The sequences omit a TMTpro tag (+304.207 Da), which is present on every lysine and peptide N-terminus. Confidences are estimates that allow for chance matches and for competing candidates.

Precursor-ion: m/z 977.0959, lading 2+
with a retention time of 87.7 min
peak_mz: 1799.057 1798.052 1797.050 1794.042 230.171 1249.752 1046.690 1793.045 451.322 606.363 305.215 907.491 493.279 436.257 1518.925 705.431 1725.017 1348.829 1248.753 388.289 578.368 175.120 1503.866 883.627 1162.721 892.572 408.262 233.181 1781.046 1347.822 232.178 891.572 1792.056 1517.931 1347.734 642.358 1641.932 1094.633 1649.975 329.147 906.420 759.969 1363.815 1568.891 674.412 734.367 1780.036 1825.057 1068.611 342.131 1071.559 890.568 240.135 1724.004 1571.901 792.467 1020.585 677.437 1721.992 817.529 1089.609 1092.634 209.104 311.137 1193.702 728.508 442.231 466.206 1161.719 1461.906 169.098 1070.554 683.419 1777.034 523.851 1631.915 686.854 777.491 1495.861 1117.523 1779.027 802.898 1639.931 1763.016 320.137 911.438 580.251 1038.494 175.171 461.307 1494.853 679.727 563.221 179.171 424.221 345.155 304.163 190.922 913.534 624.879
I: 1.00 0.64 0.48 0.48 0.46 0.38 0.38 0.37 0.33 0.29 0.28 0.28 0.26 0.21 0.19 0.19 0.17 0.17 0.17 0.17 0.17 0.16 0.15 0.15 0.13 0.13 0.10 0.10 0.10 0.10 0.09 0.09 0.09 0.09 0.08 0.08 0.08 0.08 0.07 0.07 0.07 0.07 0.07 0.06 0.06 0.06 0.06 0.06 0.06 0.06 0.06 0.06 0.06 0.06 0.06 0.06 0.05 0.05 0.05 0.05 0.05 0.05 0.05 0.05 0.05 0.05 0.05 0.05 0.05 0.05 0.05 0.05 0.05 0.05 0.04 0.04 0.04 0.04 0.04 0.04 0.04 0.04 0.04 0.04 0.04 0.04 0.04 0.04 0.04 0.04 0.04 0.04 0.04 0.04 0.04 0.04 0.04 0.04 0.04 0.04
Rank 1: MGIVSDYKK [0.99]
Modifications: only the fixed ones; Precursor error: +9.5 ppm; Matched intensity: 28%; Bonds covered: 8 of 8; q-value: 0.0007; Protein: Ubiquitin-like modifier-activating enzyme 5 (Uba5, Q8VE47); Position in protein: 60-68; Taxon: Mus musculus; Order taken from the database: none
Explained peaks:
m/z 305.215: cleaved tag
m/z 408.262: a1
m/z 436.257: b1
m/z 451.322: y1
m/z 493.279: b2
m/z 578.368: a3
m/z 606.363: b3
m/z 624.879: y5^2
m/z 674.412: y6^2
m/z 677.437: a4
m/z 705.431: b4
m/z 792.467: b5
m/z 883.627: y2
m/z 907.491: b6
m/z 1046.690: y3
m/z 1070.554: b7
m/z 1071.559: b7 M+1
m/z 1161.719: y4
m/z 1248.753: y5
m/z 1347.822: y6
m/z 1517.931: y8

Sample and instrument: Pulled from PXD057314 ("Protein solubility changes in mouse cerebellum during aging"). Organism of origin: Mus musculus. The sample was digested using trypsin. The instrument was Orbitrap Exploris 480, and the fragmentation method was HCD.